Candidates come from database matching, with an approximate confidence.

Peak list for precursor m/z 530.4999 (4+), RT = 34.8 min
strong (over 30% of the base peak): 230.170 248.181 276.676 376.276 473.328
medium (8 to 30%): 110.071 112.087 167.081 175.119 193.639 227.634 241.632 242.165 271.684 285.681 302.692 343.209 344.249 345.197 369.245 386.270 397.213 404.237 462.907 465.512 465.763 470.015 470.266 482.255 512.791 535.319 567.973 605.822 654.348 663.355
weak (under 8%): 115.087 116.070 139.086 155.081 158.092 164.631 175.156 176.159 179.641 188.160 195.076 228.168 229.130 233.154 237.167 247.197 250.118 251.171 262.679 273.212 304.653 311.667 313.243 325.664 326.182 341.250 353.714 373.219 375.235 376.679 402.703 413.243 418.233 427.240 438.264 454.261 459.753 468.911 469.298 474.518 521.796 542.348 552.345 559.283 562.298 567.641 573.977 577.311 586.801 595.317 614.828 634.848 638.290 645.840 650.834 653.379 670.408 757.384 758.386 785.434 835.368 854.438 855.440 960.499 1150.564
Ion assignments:
- y(1), 376.276
- y(2), 473.328
- y(2)^2, 237.167
- b(1), 386.270
- b(1)^2, 193.639
- b(2)^2, 242.165
- b(3)^2, 325.664
- b(5)^2, 402.703
- y(3)-H3PO4, 542.348
- y(4)-H3PO4, 670.408
- y(5)-H3PO4, 785.434
- b(3)-H3PO4, 552.345
- b(3)-H3PO4^2, 276.676
- b(5)-H3PO4^2, 353.714
- b(6)-H3PO4^2, 418.233
- immonium R-NH3, 112.087
- intact tag, 230.170
Best hit: [TMT6plex]-RPS[Phospho]PGEM[Oxidation]RDQS[Phospho]PK[TMT6plex], almost certain
Chemical formula: C76[13C]8H143N23[15N]2O32P2S; Intensity explained: 35%; Bond coverage: 6 of 12; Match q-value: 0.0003; From protein: Phostensin (PPP1R18, Q6NYC8); Location: 123-135; Protein's organism: Homo sapiens; Precursor neutral mass: 2117.970 Da; Order taken from the database: P4-G5, E6-S11

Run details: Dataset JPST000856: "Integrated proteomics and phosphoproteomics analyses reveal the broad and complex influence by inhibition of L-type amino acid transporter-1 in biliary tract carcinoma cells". The sample comes from Homo sapiens. Recorded for this sample: strain: KKU-100; material: biliary tract cancer cells; extract: IMAC phosphopeptide enrichment. Enzymatic digestion was performed using trypsin. The mass spectrometer was Q Exactive.